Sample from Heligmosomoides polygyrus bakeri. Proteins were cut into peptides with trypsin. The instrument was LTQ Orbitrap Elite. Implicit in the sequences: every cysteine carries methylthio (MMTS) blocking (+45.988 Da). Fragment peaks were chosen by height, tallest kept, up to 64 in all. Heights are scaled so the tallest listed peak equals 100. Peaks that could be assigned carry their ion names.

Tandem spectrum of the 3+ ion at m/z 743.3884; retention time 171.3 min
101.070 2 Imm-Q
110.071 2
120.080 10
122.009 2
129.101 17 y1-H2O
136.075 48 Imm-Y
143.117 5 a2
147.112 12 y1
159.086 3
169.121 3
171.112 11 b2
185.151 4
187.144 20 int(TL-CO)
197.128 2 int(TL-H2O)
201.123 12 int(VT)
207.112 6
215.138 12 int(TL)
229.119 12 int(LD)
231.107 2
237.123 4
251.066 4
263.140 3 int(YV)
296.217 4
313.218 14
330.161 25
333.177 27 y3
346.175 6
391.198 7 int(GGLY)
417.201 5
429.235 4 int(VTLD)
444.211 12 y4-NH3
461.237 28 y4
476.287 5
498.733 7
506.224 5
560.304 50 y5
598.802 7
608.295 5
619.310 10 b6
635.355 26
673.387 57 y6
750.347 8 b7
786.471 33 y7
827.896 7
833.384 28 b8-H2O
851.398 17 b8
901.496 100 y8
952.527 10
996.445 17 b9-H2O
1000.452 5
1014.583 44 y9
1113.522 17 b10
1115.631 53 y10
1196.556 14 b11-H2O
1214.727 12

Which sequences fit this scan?
IGGLYDMTYVTLDIIVQGEK
How sure: 0.98

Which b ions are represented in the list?
b2, b6, b7, b8 and b10.

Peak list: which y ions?
y1, y3, y4, y5, y6, y7, y8, y9 and y10.

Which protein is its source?
Transthyretin-like family protein (HPBE_LOCUS9296, A0A183FP04), residues 109 to 128.